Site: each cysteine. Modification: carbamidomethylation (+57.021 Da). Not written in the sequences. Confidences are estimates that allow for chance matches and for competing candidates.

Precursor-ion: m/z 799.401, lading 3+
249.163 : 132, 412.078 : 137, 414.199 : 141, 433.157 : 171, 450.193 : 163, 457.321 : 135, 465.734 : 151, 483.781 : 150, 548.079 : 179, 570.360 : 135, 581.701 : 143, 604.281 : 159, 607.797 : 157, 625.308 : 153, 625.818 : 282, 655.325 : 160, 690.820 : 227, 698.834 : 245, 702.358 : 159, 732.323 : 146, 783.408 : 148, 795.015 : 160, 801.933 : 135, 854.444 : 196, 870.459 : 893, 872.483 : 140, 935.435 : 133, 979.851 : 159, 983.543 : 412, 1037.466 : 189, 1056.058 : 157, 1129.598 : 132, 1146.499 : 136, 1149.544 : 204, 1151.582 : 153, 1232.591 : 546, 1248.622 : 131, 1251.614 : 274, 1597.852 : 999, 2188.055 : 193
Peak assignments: 570.360 (y5), 870.459 (y8 +AND), 983.543 (y9 +L), 450.193 (b4), 1149.544 (b11), 1129.598 (y10-NH3)
First choice: TGQYATGEEVLTYLANDNPIVK, 0.60
Precursor neutral mass: 2395.181 Da

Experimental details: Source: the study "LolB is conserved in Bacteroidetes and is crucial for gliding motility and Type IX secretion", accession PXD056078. Species of origin: Flavobacterium johnsoniae. Proteolysis: trypsin. Spectra from timsTOF Pro.